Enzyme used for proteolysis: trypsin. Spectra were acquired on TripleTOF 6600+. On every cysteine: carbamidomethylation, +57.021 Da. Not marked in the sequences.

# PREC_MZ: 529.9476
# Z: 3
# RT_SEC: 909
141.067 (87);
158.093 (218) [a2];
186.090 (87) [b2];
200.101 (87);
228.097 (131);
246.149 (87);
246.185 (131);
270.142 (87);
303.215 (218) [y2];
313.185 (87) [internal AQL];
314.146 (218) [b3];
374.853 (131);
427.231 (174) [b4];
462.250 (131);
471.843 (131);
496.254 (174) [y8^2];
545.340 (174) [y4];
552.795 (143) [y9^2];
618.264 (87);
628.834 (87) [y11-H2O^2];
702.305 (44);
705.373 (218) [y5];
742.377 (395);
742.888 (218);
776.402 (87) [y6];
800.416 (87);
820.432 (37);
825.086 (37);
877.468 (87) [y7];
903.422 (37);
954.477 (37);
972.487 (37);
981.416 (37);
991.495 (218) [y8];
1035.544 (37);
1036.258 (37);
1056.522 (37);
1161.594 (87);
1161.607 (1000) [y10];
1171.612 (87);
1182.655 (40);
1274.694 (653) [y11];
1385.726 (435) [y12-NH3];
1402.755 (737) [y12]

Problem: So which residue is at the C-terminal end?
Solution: It is arginine (R).

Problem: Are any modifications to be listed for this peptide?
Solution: Nope.

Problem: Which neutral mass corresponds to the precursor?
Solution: Neutral mass = 3 × (m/z − 1.00728) = 1586.821 Da.

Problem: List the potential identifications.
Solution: {"NAQLGLNTACIEKR": "99%"}

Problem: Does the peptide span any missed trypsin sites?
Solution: 1 missed: after K13.

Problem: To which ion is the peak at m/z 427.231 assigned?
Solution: You are looking at b4 at m/z 427.231, which corresponds to the first 4 residues (NAQL), charge 1+.